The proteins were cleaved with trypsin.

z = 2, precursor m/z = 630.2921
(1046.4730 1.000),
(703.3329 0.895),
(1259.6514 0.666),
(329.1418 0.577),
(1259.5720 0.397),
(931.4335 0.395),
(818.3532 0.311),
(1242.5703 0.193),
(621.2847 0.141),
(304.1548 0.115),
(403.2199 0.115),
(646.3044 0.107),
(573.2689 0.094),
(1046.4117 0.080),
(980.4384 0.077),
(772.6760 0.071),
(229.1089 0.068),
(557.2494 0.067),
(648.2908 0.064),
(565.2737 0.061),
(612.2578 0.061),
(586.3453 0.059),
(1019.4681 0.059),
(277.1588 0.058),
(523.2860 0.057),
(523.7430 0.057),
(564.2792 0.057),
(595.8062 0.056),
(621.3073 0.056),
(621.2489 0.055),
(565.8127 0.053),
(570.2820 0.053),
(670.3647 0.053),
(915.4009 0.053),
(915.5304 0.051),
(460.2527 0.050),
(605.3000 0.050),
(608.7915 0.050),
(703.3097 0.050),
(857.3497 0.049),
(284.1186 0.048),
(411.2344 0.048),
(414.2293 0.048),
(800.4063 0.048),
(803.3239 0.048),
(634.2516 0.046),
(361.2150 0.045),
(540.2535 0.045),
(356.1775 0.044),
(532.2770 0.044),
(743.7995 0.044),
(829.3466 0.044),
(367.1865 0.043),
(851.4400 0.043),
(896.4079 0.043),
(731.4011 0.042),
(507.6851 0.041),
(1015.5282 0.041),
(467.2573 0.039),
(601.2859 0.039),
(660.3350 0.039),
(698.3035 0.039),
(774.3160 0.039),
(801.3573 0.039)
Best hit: (+57.02)-GVDLDGNEVER
Certainty: 0.85
PTMs: carbamidomethylation on the N-terminus
Chemical formula: C50H82N16O22
Explained intensity: 58%
Backbone bonds with an ion: 9 of 10
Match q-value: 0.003
Neutral mass: 1258.570 Da
Order taken from the database: E10-R11
Peak labels: 304.1548 y2, 329.1418 b3, 403.2199 y3, 523.7430 y9^2, 532.2770 y4, 557.2494 b5, 564.2792 y10-18^2, 573.2689 y10^2, 621.2847 precursor-18^2, 646.3044 y5, 703.3329 y6, 818.3532 y7, 857.3497 b8, 931.4335 y8, 1046.4730 y9, 1259.5720 precursor